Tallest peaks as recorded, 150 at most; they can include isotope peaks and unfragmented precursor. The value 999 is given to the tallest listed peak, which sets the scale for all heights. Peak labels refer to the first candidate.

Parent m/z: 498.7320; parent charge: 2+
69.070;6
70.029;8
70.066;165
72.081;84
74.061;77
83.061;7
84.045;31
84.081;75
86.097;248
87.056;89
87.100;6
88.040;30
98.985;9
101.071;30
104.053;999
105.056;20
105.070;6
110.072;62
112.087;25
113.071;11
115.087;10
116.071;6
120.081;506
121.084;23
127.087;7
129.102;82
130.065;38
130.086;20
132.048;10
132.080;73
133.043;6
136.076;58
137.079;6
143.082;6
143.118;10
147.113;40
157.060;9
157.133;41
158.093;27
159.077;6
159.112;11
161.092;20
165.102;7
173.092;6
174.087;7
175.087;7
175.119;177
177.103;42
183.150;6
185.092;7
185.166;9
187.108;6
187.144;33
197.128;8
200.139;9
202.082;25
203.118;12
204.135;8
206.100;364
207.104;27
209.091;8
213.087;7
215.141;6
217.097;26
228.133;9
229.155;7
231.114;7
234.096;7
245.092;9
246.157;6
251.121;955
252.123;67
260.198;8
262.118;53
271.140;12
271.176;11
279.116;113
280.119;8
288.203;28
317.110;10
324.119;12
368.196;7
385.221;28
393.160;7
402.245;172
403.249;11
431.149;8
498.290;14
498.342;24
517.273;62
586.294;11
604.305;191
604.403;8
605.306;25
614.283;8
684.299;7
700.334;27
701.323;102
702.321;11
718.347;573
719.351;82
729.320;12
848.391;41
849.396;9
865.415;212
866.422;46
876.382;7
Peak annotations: y1 +R (175.119) | y2 +L (288.203) | y3 +N (402.245) | y4 +D (517.273) | y5 +S (604.305) | y6 +N (718.347) | y7 +F (865.415) | b2 +MF (279.116) | b3 +N (393.160) | y1-17 (158.093) | y2-17 (271.176) | y3-17 (385.221) | y5-18 (586.294) | y6-18 (700.334) | y6-17 (701.323) | y7-17 (848.391) | a2 (251.121) | int(NS-28) (174.087) | int(NL-28) (200.139) | int(NS) (202.082) | int(NL) (228.133) | int(FN) (262.118) | int(NSD) (317.110) | int(NSDN) (431.149) | immonium L/I (86.097) | immonium N (87.056) | immonium D (88.040) | immonium M (104.053) | immonium R-17 (112.087) | immonium F (120.081) | immonium L/I iso1 (87.100) | immonium M iso1 (105.056) | immonium F iso1 (121.084) | a2 iso1 (252.123) | b2 iso1 (280.119) | y3 iso1 (403.249) | y5 iso1 (605.306) | y6-17 iso1 (702.321) | y6 iso1 (719.351) | y7-17 iso1 (849.396) | y7 iso1 (866.422)
Top hit: MFNSDNLR
Estimated probability: 99%
Calculated mass: 995.4495 Da; Intensity explained: 74%; Protein match: 7alpha-hydroxysteroid dehydrogenase (hdhA, P0AET9); Position in protein: 1-8; Stretches of unproven order: none

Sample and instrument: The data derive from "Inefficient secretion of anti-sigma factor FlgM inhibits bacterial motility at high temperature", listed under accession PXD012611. In terms of species, the sample is from Escherichia coli. Conditions of this sample: run type: fraction series; material: cells; pool: peptides of all growth temperatures (37°C and 42°C); extract: high pH reversed-phase peptide fraction. Proteolysis: trypsin. Instrument used: Q Exactive.